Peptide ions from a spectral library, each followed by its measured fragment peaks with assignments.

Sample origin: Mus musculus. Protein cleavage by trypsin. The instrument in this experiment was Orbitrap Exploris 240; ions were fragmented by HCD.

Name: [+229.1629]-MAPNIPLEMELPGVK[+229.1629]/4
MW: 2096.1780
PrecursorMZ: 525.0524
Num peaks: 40
110.071 21
120.081 100
136.076 36
155.081 10
183.149 37
211.143 23
212.103 13
230.170 65 intact tag
243.134 9
263.175 9
308.160 11
315.212 33 y4^2
325.187 15 int(PNI)
340.186 29 int(PLE)
343.254 11
361.211 11 b1
376.275 91 y1
430.250 12
432.247 34 b2
473.328 19
475.343 11 y2
476.290 11
477.331 13
489.360 11
506.280 9
523.343 39
527.855 27
532.365 32 y3
533.301 47
561.951 9
606.835 11
609.388 15
616.349 9
629.417 46 y4
634.338 10
637.387 15
643.343 69 b4
724.418 46
728.431 18 a5
756.426 37 b5
Conf.: 99%

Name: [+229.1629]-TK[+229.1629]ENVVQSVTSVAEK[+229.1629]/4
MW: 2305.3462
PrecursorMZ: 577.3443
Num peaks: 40
110.071 49
120.081 45
136.076 29
159.092 17
175.119 19
230.170 88 intact tag
233.165 22
306.660 83
363.202 26
367.229 25
376.275 92 y1
404.747 18
466.284 25 b4^2
489.360 17
492.318 25
501.822 22
505.318 60 y2
515.818 67 b5^2
527.836 28
542.276 36
556.675 19
557.009 24
565.352 64 b6^2
591.367 22
599.790 18
612.312 45
618.365 20
629.381 53 b7^2
663.893 60 b8-H2O^2
672.898 58 b8^2
673.357 27
679.805 50
713.426 20 b9-H2O^2
715.474 26
725.396 38
736.347 100
792.889 26
795.457 34
883.501 17
901.464 21
Conf.: 99%

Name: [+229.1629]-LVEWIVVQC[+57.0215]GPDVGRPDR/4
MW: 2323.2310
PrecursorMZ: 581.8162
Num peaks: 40
110.071 6
112.087 5 imm. R-NH3
117.102 6
120.081 9
159.091 40 imm. W
171.149 13
175.119 36 y1
187.086 6
213.087 6 int(PD)
228.134 9 int(VQ)
230.169 7 intact tag
270.108 7 int(GPD)
343.254 11 b1
350.198 40 y6^2
387.198 14 y3
430.139 7 int(C[+57.0215]GPD)
442.324 16 b2
456.238 8 y8^2
484.748 26 y9^2
525.277 11 int(PDVGR)
543.372 7 a3
564.764 38 y10^2
571.367 93 b3
611.276 6
619.788 8 y11-H2O^2
620.281 27 y11-NH3^2
628.388 6
628.793 22 y11^2
678.327 43 y12^2
681.379 8 y6-H2O
682.360 7 y6-NH3
699.389 12 y6
727.861 32 y13^2
729.451 20 a4
741.472 7
757.446 100 b4
842.536 6 a5
870.530 48 b5
951.464 9 y9-NH3
969.596 14 b6
Conf.: 99%

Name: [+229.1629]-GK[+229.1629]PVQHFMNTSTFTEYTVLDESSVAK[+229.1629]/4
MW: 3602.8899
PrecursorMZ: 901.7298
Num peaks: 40
120.081 17 imm. F
136.076 29 imm. Y
230.170 19 intact tag
231.097 7 int(TE)
376.275 42 y1
447.313 100 y2
533.634 8 b10^3
546.381 30 y3
553.347 17 b6^2
556.641 8
584.320 17
590.323 25
626.882 18 b7^2
633.413 31 y4
644.449 8 b2
673.028 31
679.032 9 b14^3
692.402 12 b8^2
716.042 10
720.445 32 y5
722.046 10 b15^3
749.423 17 b9^2
799.947 12 b10^2
804.080 10
804.414 18
834.457 11 b11-H2O^2
843.463 11 b11^2
849.488 14 y6
875.976 10
884.982 24 b12-H2O^2
893.987 16 b12^2
958.516 11 b13-H2O^2
964.514 28 y7
967.521 15 b13^2
1009.040 16 b14-H2O^2
1018.044 11 b14^2
1073.560 10 b15-H2O^2
1077.599 17 y8
1082.566 26 b15^2
1205.617 15 b17-H2O^2
Conf.: 99%

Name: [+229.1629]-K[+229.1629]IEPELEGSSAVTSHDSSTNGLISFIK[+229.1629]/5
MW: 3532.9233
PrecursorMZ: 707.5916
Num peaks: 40
110.071 48 imm. H
120.081 88 imm. F
136.076 16
207.113 16
230.170 32 intact tag
376.276 100 y1
391.713 23
415.281 23 b3^2
447.313 19
465.247 15
489.360 91 y2
528.329 21 b5^2
531.264 17
545.262 18
561.356 31
584.870 21 b6^2
636.428 41 y3
645.359 21
649.392 30 b7^2
659.317 41
674.440 13
713.716 21 b16^3
721.422 16 b9^2
723.460 89 y4
742.726 23 b17^3
755.930 17
759.372 36
764.935 16 b10^2
791.449 18 b11-H2O^2
800.456 21 b11^2
836.545 19 y5
843.431 14 b20^3
847.471 13
849.988 16 b12^2
856.437 27
862.441 80 b21^3
899.520 17
906.442 13
907.444 15
920.508 21
Conf.: 99%